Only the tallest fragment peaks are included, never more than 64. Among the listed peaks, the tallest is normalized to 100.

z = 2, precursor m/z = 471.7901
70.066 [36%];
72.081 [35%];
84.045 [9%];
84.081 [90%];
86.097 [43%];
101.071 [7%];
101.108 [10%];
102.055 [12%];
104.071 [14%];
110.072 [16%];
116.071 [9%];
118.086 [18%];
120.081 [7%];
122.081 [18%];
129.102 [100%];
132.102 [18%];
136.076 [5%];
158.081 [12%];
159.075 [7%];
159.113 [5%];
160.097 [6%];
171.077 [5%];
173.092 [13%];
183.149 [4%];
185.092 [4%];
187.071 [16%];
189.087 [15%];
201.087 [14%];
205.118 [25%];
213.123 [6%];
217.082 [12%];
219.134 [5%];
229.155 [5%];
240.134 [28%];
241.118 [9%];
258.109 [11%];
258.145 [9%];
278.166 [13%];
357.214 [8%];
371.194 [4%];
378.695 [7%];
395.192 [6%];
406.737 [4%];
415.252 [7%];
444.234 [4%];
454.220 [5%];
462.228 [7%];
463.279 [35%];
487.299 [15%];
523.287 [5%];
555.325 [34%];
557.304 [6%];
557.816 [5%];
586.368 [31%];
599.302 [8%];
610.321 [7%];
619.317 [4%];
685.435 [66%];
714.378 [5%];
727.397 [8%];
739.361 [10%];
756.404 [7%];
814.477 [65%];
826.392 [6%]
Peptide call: KEVVQRAL
Assignment confidence: highly likely
Could also be: n/a
Precursor mass error: -0.2 ppm
Bond coverage: 5 of 7
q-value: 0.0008
Explained peaks:
immonium V	72.081
immonium E-H2O	84.045
immonium K-NH3	84.081
immonium L/I	86.097
immonium Q	101.071
a1	101.108
immonium E	102.055
y1	132.102
b2-H2O	240.134
b2-NH3	241.118
b2	258.145
b3	357.214
prec-NH3²⁺	463.279
y4	487.299
y5	586.368
y6	685.435
y7	814.477

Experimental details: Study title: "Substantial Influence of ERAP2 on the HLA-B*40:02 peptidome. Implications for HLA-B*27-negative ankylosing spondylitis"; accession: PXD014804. Biological source: Homo sapiens. Experimental condition: strain: HMy2.C1R transfected with HLA-B*40:02; material: B lymphoblastoid cells; extract: HLA class I-bound peptides (W6/32 immunoaffinity, acid elution). Peptides analyzed as is, no protease digest. Setup: Q Exactive, HCD.